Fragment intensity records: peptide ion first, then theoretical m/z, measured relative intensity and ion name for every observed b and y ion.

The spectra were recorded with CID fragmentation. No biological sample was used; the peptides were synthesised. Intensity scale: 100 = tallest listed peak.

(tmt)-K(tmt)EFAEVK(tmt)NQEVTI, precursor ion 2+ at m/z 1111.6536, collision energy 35
587.428 7 b1
716.471 9 b2
760.476 12 b7(2+)
817.498 11 b8(2+)
818.443 8 y12(2+)
863.539 6 b3
881.527 27 b9(2+)
934.576 6 b4
946.048 100 b10(2+)
995.582 72 b11(2+)
1046.106 21 b12(2+)
1060.620 8 y7
1063.619 18 b5
1159.688 9 y8
1162.687 8 b6
1288.731 4 y9
1359.768 4 y10
1506.837 5 y11
1519.945 3 b7
1635.879 4 y12

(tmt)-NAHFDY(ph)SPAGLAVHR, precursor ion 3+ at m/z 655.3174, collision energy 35
241.645 2 y4(2+)
276.658 7 b3(2+)
312.178 10 y2
326.698 2 y6(2+)
344.213 10 b1
350.192 5 b4(2+)
362.217 5 y7(2+)
407.706 29 b5(2+)
411.246 48 y3
415.250 13 b2
454.259 9 y9(2+)
482.283 35 y4
529.221 48 b6(2+)
552.309 42 b3
572.737 85 b7(2+)
575.774 25 y10(2+)
595.367 27 y5
621.263 17 b8(2+)
633.287 100 y11(2+)
685.292 40 b10(2+)
699.378 16 b4
706.822 16 y12(2+)
723.426 21 y7
741.834 28 b11(2+)
775.351 7 y13(2+)
777.353 30 b12(2+)
810.870 9 y14(2+)
814.405 13 b5
820.479 94 y8
826.887 4 b13(2+)
895.417 39 b14(2+)
907.511 21 y9
1057.434 7 b6
1144.466 11 b7
1150.541 9 y10
1265.567 4 y11
1652.767 2 b13

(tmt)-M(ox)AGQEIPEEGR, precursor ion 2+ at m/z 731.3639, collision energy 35
361.183 50 y3
587.278 100 y5
762.365 50 b5
875.449 100 b6

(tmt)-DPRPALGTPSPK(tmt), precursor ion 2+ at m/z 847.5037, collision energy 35
345.197 5 b1
473.328 2 y2
657.413 2 y4
675.409 100 y11(2+)
815.482 1 y6
1096.656 3 y9
1349.810 8 y11

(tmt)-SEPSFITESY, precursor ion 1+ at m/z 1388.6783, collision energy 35
446.245 21 b2
543.298 3 b3
612.288 5 y5
630.330 11 b4
759.356 9 y6
777.398 51 b5
890.482 66 b6
943.441 19 y8
991.530 34 b7
1072.483 4 y9
1120.572 100 b8
1207.604 60 b9

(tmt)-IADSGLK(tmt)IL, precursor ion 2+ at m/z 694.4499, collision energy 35
343.254 17 b1
414.291 10 b2
529.318 94 b3
572.361 80 b7(2+)
602.444 11 y3
616.350 10 b4
628.903 70 b8(2+)
673.372 5 b5
715.528 3 y4
772.549 10 y5
786.456 10 b6
859.581 100 y6
974.608 16 y7
1045.646 42 y8